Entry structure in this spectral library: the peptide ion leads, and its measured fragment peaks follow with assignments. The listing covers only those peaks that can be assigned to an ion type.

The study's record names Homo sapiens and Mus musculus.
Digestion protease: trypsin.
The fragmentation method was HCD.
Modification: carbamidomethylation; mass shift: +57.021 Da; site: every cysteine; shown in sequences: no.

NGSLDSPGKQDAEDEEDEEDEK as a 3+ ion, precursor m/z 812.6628
<peaks>
129.103 : 30 y1-18
144.078 : 21 a2
172.072 : 45 b2
241.093 : 84 b3-18
258.145 : 34 y2-18
259.104 : 48 b3
276.156 : 31 y2
283.176 : 28 internal PGK
354.179 : 20 b4-18
597.296 : 21 internal PGKQDA
649.262 : 25 y5
764.293 : 28 y6
893.340 : 35 y7
931.877 : 100 y16(2+)
966.385 : 27 y17-18(2+)
975.390 : 65 y17(2+)
1022.391 : 22 y8
1024.398 : 18 y18-17(2+)
1032.916 : 69 y18(2+)
1089.436 : 33 y19(2+)
1132.965 : 20 y20(2+)
1137.408 : 69 y9
1266.453 : 28 y10
1337.485 : 21 y11
1452.494 : 21 y12
1563.538 : 21 y13-17
</peaks>
Match confidence: 99%